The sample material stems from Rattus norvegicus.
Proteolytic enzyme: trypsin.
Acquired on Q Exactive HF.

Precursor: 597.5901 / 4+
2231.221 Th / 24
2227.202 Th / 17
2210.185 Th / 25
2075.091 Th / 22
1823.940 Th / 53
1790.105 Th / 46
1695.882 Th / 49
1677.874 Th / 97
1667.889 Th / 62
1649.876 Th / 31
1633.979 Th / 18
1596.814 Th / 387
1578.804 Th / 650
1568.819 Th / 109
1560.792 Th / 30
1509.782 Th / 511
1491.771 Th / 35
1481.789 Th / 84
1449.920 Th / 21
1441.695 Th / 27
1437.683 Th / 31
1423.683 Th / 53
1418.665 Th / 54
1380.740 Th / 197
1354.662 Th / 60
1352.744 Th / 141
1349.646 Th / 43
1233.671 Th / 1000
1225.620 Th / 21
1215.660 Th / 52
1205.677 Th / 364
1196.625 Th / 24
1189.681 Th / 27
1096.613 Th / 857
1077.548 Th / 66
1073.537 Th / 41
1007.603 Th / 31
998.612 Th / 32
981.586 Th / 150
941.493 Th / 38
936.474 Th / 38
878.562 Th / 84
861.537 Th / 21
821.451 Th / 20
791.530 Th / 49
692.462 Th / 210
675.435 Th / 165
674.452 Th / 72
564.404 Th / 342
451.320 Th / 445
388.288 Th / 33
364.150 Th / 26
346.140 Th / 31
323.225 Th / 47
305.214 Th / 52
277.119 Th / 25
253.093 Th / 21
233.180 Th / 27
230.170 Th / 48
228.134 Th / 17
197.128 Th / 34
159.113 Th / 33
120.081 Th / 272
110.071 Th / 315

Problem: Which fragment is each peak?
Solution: immonium H 110.071; immonium F 120.081; internal VQ 228.134; internal DH 253.093; internal FE 277.119; intact tag 305.214; internal FES-H2O 346.140; internal FES 364.150; y1 451.320; y2 564.404; y3-H2O 674.452; y3-NH3 675.435; y3 692.462; y4 791.530; y5-NH3 861.537; y5 878.562; b3 981.586; y6 1007.603; b4 1096.613; a5 1205.677; b5-H2O 1215.660; b5 1233.671; a6 1352.744; b6 1380.740; a7 1481.789; b7-H2O 1491.771; b7 1509.782; a8 1568.819; b8-H2O 1578.804; b8 1596.814; a9 1667.889; b9-H2O 1677.874; b9 1695.882; b10 1823.940

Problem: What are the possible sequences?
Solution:
1) [TMTpro]-EK[TMTpro]DDHFESVQLK[TMTpro] (confident, 99%)

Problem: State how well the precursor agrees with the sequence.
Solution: Theoretical m/z 597.5901; mass error 0.0 ppm.

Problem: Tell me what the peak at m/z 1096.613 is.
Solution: m/z 1096.613 corresponds to b4, i.e. the first 4 residues (EKDD), charge 1+.

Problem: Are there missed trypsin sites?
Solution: 1 altogether: after K2.